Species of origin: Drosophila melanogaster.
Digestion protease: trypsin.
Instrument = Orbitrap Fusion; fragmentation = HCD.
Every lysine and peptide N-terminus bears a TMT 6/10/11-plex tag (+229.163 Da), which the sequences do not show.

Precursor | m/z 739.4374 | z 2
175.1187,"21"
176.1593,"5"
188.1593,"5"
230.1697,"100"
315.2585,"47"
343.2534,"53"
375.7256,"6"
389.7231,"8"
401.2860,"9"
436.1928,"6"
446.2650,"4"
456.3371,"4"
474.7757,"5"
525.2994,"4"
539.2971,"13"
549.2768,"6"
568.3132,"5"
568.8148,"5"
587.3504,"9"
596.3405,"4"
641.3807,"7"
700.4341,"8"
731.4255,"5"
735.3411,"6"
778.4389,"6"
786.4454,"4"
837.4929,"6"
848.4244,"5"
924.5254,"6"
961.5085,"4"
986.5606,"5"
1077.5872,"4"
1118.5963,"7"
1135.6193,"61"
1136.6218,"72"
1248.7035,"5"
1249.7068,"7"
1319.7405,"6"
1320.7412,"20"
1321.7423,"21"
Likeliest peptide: LPNSHLGELLR (confidence 0.99)
Mods: only the fixed ones | Chemical formula: C63[13C]4H113N18[15N]O18 | Monoisotopic mass: 1476.8616 Da | Mass error: -0.9 ppm | Protein: OCIA domain-containing protein 1 (asrij, Q9W1X9) | Position in protein: 103-113 | Species: Drosophila melanogaster | Precursor neutral mass: 1476.860 Da | Order not shown by the fragments: P2-N3
Labelled peaks:
175.1187,"21" "y1"
176.1593,"5" "n/a"
188.1593,"5" "n/a"
230.1697,"100" "intact tag"
315.2585,"47" "a1"
343.2534,"53" "b1"
375.7256,"6" "n/a"
389.7231,"8" "b5^2"
401.2860,"9" "y3"
436.1928,"6" "int PNSH"
446.2650,"4" "b6^2"
456.3371,"4" "n/a"
474.7757,"5" "b7^2"
525.2994,"4" "n/a"
539.2971,"13" "b8^2"
549.2768,"6" "int PNSHL"
568.3132,"5" "y10^2"
568.8148,"5" "y10^2+i"
587.3504,"9" "y5"
596.3405,"4" "n/a"
641.3807,"7" "b4"
700.4341,"8" "y6"
731.4255,"5" "n/a"
735.3411,"6" "n/a"
778.4389,"6" "b5"
786.4454,"4" "n/a"
837.4929,"6" "y7"
848.4244,"5" "n/a"
924.5254,"6" "y8"
961.5085,"4" "n/a"
986.5606,"5" "n/a"
1077.5872,"4" "b8"
1118.5963,"7" "y10-NH3"
1135.6193,"61" "y10"
1136.6218,"72" "y10+i"
1248.7035,"5" "n/a"
1249.7068,"7" "n/a"
1319.7405,"6" "n/a"
1320.7412,"20" "n/a"
1321.7423,"21" "n/a"